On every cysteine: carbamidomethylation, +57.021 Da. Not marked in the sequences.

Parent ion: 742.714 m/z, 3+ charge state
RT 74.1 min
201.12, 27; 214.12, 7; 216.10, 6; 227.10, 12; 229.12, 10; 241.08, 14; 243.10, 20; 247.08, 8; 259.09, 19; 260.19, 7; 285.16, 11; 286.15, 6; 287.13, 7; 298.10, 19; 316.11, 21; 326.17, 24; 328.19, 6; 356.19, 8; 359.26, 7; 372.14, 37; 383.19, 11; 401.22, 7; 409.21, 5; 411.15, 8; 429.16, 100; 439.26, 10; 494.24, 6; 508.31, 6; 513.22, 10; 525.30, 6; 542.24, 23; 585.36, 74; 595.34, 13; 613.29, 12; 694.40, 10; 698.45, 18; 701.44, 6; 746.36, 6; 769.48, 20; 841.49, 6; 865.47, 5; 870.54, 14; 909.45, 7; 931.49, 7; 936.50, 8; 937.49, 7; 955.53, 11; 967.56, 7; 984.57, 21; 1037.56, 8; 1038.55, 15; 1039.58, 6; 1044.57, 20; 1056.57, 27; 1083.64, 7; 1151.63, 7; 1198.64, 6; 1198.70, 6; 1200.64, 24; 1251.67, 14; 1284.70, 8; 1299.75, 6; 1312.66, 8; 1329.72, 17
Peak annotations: 260.19 y2; 359.26 y3; 585.36 y5; 698.45 y6; 769.48 y7; 870.54 y8; 984.57 y9; 1083.64 y10; 1329.72 y12; 243.10 b2; 372.14 b3; 429.16 b4; 542.24 b5; 613.29 b6; 967.56 y9-17; 1312.66 y12-17; 411.15 b4-18; 201.12 internal EV-28; 214.12 internal VN; 216.10 internal NT; 227.10 internal PE; 229.12 internal EV; 241.08 internal EE-18; 247.08 internal MD; 259.09 internal EE; 285.16 internal AGGV; 298.10 internal EEG-18; 316.11 internal EEG; 326.17 internal PEV; 439.26 internal LPEV
Best candidate: (+42.01)-AEEGIAAGGVMDVNTALPEVLK [0.99]
Share of listed intensity explained: 65%
Bond coverage: 14 of 21
Protein: 40S ribosomal protein S12 (LOC110529255, A0A8C7LN44)
Protein positions: 2-23
Organism: Oncorhynchus mykiss
Neutral mass: 2225.120 Da
Stretches of unproven order: A1-E2, A7-V10, M11-D12, P18-E19, L21-K22

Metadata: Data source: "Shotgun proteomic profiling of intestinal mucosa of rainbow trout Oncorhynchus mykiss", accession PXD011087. The biological source of the sample is Oncorhynchus mykiss. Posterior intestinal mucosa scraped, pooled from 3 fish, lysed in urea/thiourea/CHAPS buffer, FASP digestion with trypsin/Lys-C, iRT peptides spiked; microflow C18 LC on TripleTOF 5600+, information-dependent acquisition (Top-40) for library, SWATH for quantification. Sample details: material: posterior intestinal mucosa; treatment: Yersinia ruckeri biotype 2 (A7959-11) bath exposure; time: 3 days post exposure; extract: FASP tryptic digest. The proteins underwent trypsin digestion. Acquired on TripleTOF 5600.